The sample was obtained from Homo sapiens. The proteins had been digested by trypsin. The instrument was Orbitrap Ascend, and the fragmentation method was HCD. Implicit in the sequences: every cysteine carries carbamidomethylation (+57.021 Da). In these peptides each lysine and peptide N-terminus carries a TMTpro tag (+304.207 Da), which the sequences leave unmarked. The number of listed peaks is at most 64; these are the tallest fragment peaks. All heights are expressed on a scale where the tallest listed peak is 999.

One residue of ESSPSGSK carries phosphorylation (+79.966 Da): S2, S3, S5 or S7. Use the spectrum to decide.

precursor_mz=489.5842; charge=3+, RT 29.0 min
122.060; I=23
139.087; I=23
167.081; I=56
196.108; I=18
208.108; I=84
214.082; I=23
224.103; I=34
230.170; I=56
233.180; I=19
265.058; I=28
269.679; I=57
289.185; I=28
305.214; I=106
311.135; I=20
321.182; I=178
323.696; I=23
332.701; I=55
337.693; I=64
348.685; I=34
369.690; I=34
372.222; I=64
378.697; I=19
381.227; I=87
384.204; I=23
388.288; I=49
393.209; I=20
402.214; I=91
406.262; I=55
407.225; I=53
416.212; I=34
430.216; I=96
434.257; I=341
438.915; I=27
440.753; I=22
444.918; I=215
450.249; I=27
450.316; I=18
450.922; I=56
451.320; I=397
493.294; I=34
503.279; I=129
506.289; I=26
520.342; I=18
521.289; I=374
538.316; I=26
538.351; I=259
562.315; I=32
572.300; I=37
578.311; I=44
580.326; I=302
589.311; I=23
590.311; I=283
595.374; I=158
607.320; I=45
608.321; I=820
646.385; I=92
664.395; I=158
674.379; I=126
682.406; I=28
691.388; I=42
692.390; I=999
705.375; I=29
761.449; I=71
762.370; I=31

Position of the modification: S5. Written out: ESSPS(+79.97)GSK. y5^2 at 430.216, b3 at 608.321 and y4 at 762.370 will fit S5 but will not fit S3. The signal assigned to y2^2 at 269.679, y2 at 538.351 and y3 at 595.374 is compatible with S5 and not with S7. S5 fits y5^2 at 430.216, b2 at 521.289 and b3 at 608.321; the alternative, S2, fails to.

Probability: 0.99
Identified fragments:
608.321  b3
451.320  y1
521.289  b2
434.257  b1
580.326  a3
590.311  b3-H2O
538.351  y2
595.374  y3
664.395  y4-H3PO4
503.279  b2-H2O
305.214  whole tag
430.216  y5^2
381.227  y5-H3PO4^2
761.449  y5-H3PO4
269.679  y2^2
406.262  a1
332.701  y4-H3PO4^2
493.294  a2
762.370  y4
705.375  b4
265.058  internal PS(+79.97)
289.185  y3-H2O^2
520.342  y2-H2O